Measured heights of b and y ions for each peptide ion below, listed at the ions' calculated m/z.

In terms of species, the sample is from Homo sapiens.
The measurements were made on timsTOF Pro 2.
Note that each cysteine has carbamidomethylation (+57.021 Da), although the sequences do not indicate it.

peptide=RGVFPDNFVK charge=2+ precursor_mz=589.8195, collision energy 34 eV
246.181	864	y2
460.267	601	b4
507.293	351	y4
672.346	999	b6
719.372	560	y6
786.389	452	b7
866.441	317	y7
933.458	823	b8
1032.526	331	b9

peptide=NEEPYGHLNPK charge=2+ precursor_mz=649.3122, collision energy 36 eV
244.093	418	b2
244.166	452	y2
373.135	580	b3
471.293	341	y4
665.373	512	y6
828.436	589	y7
925.489	999	y8
1054.459	102	b9
1054.532	282	y9
1183.574	111	y10

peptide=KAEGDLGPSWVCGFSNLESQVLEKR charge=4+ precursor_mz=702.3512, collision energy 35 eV
329.182	622	b3
428.214	833	b9(2+)
430.253	929	y7(2+)
432.257	833	y3
551.317	587	y9(2+)
614.314	272	b6
644.409	561	y5
651.854	850	y11(2+)
671.336	614	b7
679.314	79	b13(2+)
725.388	999	y12(2+)
753.899	911	y13(2+)
768.389	859	b8
772.468	859	y6
833.914	911	y14(2+)
855.421	482	b9
859.500	403	y7
883.449	605	y15(2+)
976.488	902	y16(2+)
988.542	289	y8
1020.004	508	y17(2+)
1041.500	850	b10
1101.626	280	y9
1140.568	315	b11
1215.669	377	y10

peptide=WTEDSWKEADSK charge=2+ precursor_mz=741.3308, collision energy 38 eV
863.426	659	y7
950.458	999	y8
1065.485	589	y9
1194.527	729	y10
1248.517	490	b10
1295.575	90	y11

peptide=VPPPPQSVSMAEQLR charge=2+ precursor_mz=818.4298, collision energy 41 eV
294.181	888	b3
703.377	358	b7
747.382	999	y6
834.414	617	y7
933.482	111	y8
1245.626	444	y11
1342.678	765	y12
1439.731	839	y13

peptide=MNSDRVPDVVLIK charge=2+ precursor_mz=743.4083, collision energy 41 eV
246.091	415	b2
260.197	999	y2
373.281	500	y3
472.349	300	y4
571.418	692	y5
703.319	484	b6
783.497	284	y7
882.566	230	y8
915.399	853	b8
1014.467	453	b9
1038.667	492	y9
1113.536	607	b10
1226.620	638	b11
1240.726	361	y11
1339.704	230	b12

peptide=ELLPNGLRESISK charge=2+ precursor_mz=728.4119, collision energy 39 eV
243.134	679	b2
434.261	216	y4
563.304	743	y5
567.314	464	b5
719.405	767	y6
737.419	384	b7
832.489	376	y7
889.510	488	y8
893.520	344	b8
1003.553	623	y9
1022.563	336	b9
1100.606	999	y10
1109.595	144	b10
1213.690	144	y11
1222.679	344	b11
1309.711	352	b12

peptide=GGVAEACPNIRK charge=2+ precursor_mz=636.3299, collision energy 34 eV
414.198	963	b5
530.341	785	y4
627.394	666	y5
645.266	654	b7
787.424	464	y6
858.461	999	y7
969.446	725	b10
987.504	678	y8
1058.541	761	y9

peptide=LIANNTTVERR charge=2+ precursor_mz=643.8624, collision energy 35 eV
526.298	503	b5
559.331	539	y4
660.379	683	y5
761.426	338	y6
875.469	216	y7
956.505	244	b9
1060.549	331	y9
1112.606	999	b10

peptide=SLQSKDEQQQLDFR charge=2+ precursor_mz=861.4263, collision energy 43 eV
322.187	874	y2
329.182	670	b3
416.214	579	b4
437.214	919	y3
544.309	749	b5
550.298	613	y4
659.336	613	b6
678.357	863	y5
788.378	250	b7
806.416	102	y6
916.437	522	b8
934.474	465	y7
1044.496	431	b9
1063.517	624	y8
1172.554	102	b10
1178.544	999	y9
1393.671	863	y11
1400.665	500	b12
1521.729	307	y12